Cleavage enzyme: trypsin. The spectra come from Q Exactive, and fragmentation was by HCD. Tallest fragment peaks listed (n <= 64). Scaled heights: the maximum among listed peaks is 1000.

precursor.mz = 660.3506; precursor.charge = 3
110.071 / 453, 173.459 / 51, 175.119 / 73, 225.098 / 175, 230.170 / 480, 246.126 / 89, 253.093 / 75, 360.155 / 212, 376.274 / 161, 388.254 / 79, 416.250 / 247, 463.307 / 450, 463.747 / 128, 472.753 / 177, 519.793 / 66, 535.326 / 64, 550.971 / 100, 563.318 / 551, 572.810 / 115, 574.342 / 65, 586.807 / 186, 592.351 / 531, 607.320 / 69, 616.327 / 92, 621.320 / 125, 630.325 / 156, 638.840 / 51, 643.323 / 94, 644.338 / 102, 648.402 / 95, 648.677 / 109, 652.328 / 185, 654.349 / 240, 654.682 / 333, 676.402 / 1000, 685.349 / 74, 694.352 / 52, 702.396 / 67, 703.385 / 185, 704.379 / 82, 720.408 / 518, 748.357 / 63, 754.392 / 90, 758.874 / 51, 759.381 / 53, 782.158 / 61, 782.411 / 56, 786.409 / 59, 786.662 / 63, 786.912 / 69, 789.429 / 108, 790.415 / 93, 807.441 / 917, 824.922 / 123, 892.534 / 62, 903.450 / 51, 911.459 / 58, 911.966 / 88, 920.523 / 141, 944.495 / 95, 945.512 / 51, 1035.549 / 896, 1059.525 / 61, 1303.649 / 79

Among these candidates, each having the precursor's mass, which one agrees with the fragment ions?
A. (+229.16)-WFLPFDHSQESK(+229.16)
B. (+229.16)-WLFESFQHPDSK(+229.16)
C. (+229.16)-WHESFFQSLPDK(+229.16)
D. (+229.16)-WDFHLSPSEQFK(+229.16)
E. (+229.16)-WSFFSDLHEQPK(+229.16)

(+229.16)-WFLPFDHSQESK(+229.16), labeled A. Match counts for b and y ions: 19 for A, 8 for B, 3 for C, 3 for D and 3 for E.

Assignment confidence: high, 99%
Peak labels:
  110.071 immonium H
  225.098 int HS
  230.170 whole tag
  253.093 int DH
  360.155 int PFD
  376.274 y1
  388.254 a1
  416.250 b1
  463.307 y2
  463.747 y6-H2O(2+)
  472.753 y6(2+)
  535.326 a2
  563.318 b2
  574.342 y3-H2O
  586.807 b7(2+)
  592.351 y3
  621.320 b8-H2O(2+)
  630.325 b8(2+)
  643.323 y9-H2O(2+)
  648.402 a3
  652.328 y9(2+)
  654.349 parent-H2O(3+)
  654.682 parent-NH3(3+)
  676.402 b3
  685.349 b9-H2O(2+)
  694.352 b9(2+)
  702.396 y4-H2O
  703.385 y4-NH3
  720.408 y4
  758.874 b10(2+)
  759.381 b10(2+) M+1
  789.429 y5-H2O
  790.415 y5-NH3
  807.441 y5
  892.534 a5
  920.523 b5
  944.495 y6
  1035.549 b6
  1059.525 y7
  1303.649 y9